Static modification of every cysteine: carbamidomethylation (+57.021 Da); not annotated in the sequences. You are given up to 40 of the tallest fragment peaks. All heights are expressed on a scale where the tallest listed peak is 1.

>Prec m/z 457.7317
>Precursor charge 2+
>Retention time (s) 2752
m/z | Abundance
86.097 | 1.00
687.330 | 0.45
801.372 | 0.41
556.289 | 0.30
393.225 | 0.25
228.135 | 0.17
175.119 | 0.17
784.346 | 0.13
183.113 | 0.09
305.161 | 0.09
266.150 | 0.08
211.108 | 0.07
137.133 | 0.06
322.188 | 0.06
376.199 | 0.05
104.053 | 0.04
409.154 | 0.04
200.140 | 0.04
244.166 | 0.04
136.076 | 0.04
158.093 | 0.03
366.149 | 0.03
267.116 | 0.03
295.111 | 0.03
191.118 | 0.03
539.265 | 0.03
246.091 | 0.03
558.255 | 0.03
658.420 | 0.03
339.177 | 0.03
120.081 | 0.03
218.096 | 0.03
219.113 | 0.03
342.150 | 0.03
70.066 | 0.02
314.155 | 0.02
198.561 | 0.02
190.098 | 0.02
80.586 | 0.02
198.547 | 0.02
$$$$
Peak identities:
m/z 175.119: y1
m/z 322.188: y2
m/z 393.225: y3
m/z 556.289: y4
m/z 687.330: y5
m/z 801.372: y6
m/z 228.135: b2
m/z 158.093: y1-NH3
m/z 305.161: y2-NH3
m/z 376.199: y3-NH3
m/z 539.265: y4-NH3
m/z 784.346: y6-NH3
m/z 211.108: b2-NH3
m/z 342.150: b3-NH3
m/z 200.140: a2
m/z 191.118: int. AF-CO
m/z 218.096: int. NM-CO
m/z 219.113: int. AF
m/z 246.091: int. NM
m/z 267.116: int. MY-CO
m/z 295.111: int. MY
m/z 366.149: int. MYA
m/z 409.154: int. NMY
m/z 86.097: imm L/I
m/z 104.053: imm M
m/z 120.081: imm F
m/z 136.076: imm Y
Assignment: INMYAFR
Confidence: 0.99
Formula: C42H63N11O10S
Monoisotopic mass: 913.4480 Da
Bond coverage: 6 of 6
From protein: Leucine-rich repeat domain-containing protein (FUT82_03380, A0A0B7GWD2)
Protein positions: 162-168
Neutral mass: 913.449 Da

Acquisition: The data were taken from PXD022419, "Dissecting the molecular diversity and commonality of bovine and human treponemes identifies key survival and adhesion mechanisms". Conditions of this sample: organism: Treponema phagedenis; material: cell pellet. Enzymatic digestion was performed using trypsin. The instrument used was Q Exactive.